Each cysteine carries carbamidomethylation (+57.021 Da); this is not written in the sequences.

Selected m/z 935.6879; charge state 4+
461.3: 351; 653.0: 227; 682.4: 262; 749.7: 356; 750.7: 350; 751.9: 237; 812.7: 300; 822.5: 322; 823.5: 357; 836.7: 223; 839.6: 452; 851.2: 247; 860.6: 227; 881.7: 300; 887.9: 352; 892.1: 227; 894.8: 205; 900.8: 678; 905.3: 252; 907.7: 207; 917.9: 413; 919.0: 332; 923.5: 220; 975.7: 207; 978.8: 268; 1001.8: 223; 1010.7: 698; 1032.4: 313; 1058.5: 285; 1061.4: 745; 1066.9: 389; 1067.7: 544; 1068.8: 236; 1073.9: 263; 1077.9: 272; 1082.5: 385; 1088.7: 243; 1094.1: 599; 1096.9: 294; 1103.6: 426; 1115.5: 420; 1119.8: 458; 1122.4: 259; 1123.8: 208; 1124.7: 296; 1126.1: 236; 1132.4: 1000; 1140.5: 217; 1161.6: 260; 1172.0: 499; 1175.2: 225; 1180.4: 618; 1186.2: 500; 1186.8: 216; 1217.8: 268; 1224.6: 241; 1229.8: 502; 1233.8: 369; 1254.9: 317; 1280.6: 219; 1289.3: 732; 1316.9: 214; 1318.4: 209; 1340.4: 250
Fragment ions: y3+ (461.3), b11++ (653.0), b21+++ (836.7), y7+ (860.6), b23+++ (917.9), y16++ (975.7), b18++ (1073.9), b28+++ (1094.1), y19++ (1161.6), b20++ (1180.4), b30+++ (1186.2), y10+ (1233.8)
Call: TEHNHDSQLEINNEEELLTLFDEEGNEVLYR(+10) (uncertain)
Observed mass: 3738.722 Da

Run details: Sample organism: Staphylococcus aureus subsp. aureus str. Newman. Enzyme: trypsin. Fragmented using CID. Low-resolution MS/MS; allow 0.5 m/z on fragment masses.